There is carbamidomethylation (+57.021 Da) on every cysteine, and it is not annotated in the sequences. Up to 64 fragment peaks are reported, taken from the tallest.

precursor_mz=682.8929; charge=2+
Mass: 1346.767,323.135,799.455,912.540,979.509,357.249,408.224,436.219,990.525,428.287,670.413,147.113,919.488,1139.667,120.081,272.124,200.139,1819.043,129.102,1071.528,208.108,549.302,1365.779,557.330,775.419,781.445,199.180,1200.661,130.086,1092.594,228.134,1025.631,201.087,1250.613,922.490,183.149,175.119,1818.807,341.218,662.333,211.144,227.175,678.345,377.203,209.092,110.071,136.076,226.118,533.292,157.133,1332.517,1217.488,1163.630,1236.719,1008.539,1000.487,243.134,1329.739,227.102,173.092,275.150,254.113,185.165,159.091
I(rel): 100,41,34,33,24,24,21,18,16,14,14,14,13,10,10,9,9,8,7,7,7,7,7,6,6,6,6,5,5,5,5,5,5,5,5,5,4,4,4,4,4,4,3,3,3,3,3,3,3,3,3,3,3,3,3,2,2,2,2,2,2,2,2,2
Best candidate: QPNLLELEAPIK, 0.99
PTMs: none
Formula: C62H105N15O19
Intensity explained: 57%
Bonds covered: 10 of 11
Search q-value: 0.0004
Measured neutral mass: 1363.771 Da
Order not fixed by the main ion series: P10-I11
Assignments:
ion	m/z
y1-18	129.102
y1-17	130.086
y1	147.113
EA-28 internal	173.092
PI-28 internal	183.149
LL-28 internal	199.180
NL-28 internal	200.139
EA internal	201.087
b2-18	208.108
b2-17	209.092
PI internal	211.144
b2	226.118
LL internal	227.175
NL internal	228.134
LE internal	243.134
b3-17	323.135
NLL internal	341.218
y3	357.249
y4	428.287
b4-17	436.219
b5-17	549.302
y5	557.330
y6	670.413
b6-17	678.345
y7-18	781.445
y7	799.455
y8	912.540
b8-18	919.488
b9-18	990.525
b9	1008.539
y9	1025.631
y10	1139.667
b11-18	1200.661
y11	1236.719

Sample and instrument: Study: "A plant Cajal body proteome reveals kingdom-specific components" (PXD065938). This sample is of Nicotiana benthamiana origin. Sample details: material: leaf nuclear fractions and isolated Cajal bodies; extract: fluorescence-activated sorted nuclei and particles, crosslink reversed; method: label-free, Orbitrap Exploris 480, top20 HCD; pooled peak list. Enzymatic digestion was performed using trypsin. Fragment peaks have been charge-reduced to 1+ wherever their charge could be determined.